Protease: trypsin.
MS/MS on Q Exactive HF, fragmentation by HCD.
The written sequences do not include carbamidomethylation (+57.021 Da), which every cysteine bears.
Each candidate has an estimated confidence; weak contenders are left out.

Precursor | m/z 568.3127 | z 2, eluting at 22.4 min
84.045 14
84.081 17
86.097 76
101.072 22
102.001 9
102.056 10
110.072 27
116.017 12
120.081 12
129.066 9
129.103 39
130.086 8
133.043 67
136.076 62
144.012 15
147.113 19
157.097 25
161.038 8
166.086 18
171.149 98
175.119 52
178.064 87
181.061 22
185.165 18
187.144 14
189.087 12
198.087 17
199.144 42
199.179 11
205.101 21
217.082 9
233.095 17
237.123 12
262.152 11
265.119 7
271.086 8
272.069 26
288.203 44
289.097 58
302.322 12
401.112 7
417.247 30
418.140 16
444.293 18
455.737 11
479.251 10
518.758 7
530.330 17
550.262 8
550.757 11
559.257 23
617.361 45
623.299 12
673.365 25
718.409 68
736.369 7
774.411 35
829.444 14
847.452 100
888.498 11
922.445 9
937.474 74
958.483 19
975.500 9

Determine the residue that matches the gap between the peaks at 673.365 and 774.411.
The match is threonine (T): gap 101.046, residue mass 101.048.

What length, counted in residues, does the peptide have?
It has 10 residues.

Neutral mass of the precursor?
The expression (m/z − 1.00728) × 2 evaluates to 1134.611 Da.

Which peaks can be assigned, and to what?
175.119 is y1; 444.293 is y4; 673.365 is y6; 774.411 is y7; 937.474 is y8; 199.144 is b2; 171.149 is a2; 136.076 is Y immonium

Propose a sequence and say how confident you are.
VVYTNDAVVR
Confidence: 0.90

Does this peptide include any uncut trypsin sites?
None.

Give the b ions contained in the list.
b2.